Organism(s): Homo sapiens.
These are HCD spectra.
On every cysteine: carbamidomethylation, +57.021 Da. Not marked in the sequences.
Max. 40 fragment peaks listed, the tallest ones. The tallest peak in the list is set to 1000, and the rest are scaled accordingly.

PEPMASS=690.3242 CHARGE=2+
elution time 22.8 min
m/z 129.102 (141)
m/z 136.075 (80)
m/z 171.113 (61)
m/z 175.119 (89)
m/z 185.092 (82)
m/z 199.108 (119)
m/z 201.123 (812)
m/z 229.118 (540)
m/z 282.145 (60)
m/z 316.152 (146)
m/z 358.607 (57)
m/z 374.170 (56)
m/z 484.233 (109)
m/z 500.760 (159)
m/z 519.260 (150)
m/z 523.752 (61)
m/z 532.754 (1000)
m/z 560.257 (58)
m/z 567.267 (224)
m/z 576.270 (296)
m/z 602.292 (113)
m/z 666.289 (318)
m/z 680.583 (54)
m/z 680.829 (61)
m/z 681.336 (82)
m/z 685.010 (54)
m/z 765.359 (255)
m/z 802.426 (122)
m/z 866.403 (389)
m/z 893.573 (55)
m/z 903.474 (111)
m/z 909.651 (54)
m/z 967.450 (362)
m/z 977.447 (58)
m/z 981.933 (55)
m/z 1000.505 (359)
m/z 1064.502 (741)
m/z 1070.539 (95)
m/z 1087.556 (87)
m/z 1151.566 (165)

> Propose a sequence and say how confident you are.
DLSPTTVM[Oxidation]SEGAR (high, 99%)

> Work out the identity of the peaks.
175.119 y1, 519.260 y5, 666.289 y6, 765.359 y7, 866.403 y8, 967.450 y9, 484.233 y9²⁺, 1064.502 y10, 532.754 y10²⁺, 576.270 y11²⁺, 229.118 b2, 316.152 b3, 602.292 y6-CH4SO, 374.170 y7-H2O²⁺, 1000.505 y10-CH4SO, 500.760 y10-CH4SO²⁺, 523.752 y10-H2O²⁺, 567.267 y11-H2O²⁺, 201.123 a2, 171.113 int PT-CO, 185.092 int SP, 199.108 int PT

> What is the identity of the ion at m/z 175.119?
You are looking at y1 at m/z 175.119, which corresponds to the last residue (R), charge 1+.

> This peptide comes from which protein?
Flavin reductase (NADPH) (BLVRB, P30043), residues 80 to 92.

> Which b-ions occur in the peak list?
b2 and b3.

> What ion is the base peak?
m/z 532.754 is due to y10²⁺, that is, the last 10 residues (PTTVMSEGAR), charge 2+.